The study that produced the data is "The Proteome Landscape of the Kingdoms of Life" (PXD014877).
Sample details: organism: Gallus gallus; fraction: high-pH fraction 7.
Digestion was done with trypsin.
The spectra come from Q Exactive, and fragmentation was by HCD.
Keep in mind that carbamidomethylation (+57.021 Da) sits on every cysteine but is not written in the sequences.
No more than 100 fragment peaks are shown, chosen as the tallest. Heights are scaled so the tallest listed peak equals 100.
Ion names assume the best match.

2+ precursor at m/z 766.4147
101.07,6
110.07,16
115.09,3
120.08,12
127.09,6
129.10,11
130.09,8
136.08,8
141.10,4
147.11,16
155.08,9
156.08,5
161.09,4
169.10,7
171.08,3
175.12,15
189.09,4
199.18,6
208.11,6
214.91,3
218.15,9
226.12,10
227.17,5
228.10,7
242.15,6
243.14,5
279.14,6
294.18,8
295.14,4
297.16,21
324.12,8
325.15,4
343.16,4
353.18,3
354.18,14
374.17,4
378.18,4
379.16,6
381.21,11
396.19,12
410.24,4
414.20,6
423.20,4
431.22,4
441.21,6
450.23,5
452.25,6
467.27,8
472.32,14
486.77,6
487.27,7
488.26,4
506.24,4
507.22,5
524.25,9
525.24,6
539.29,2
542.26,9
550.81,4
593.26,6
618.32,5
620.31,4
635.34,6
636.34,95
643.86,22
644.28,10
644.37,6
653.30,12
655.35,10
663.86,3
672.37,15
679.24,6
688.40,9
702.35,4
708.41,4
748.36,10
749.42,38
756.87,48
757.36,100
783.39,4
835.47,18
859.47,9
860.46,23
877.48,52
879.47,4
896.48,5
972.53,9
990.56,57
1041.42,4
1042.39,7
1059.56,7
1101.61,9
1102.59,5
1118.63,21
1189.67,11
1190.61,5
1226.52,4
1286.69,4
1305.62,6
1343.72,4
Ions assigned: y1 (147.11), y2 (294.18), y3 (381.21), y4 (452.25), y5 (539.29), y6 (636.34), y7 (749.42), y8 (877.48), y9 (990.56), y10 (1118.63), y11 (1189.67), y12 (1286.69), y12++ (643.86), y13 (1343.72), y13++ (672.37), b2 (189.09), b4 (343.16), b5 (414.20), b6 (542.26), b7 (655.35), b8 (783.39), b9 (896.48), y1-H2O (129.10), y1-NH3 (130.09), y6-H2O (618.32), y8-H2O (859.47), y8-NH3 (860.46), y9-NH3++ (487.27), y10-NH3 (1101.61), y10-H2O++ (550.81), y12-NH3++ (635.34), y13-NH3++ (663.86), b2-H2O (171.08), b3-H2O (228.10), b4-H2O (325.15), b5-H2O (396.19), b6-H2O (524.25), b6-NH3 (525.24), b9-NH3 (879.47), a2 (161.09), internal-GP-CO (127.09), internal-PA-CO (141.10), internal-GP (155.08), internal-PA (169.10), internal-QI (242.15), internal-PAQ (297.16), internal-GPAQ (354.18), internal-PAQI (410.24), immonium Q (101.07), immonium F (120.08)
Hits:
#1 TSGPAQIQLPSASFK, good
Chemical formula: C68H110N18O22
Error: +6.9 ppm
Share of listed intensity explained: 57%
Backbone bonds with an ion: 13 of 14
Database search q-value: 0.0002
Source protein: PR domain zinc finger protein 2 (PRDM2, A0A8V0Z9W2)
Residues: 1519-1533
Order not fixed by the main ion series: T1-S2
Likely also present: QPDMSHFTDLALR, charge 2, m/z 765.87; its peaks: y1 (175.12), b2 (226.12), y4 (472.32), y6 (688.40), y7 (835.47), y8 (972.53), y9 (1059.56), y10 (1190.61), y11 (1305.62)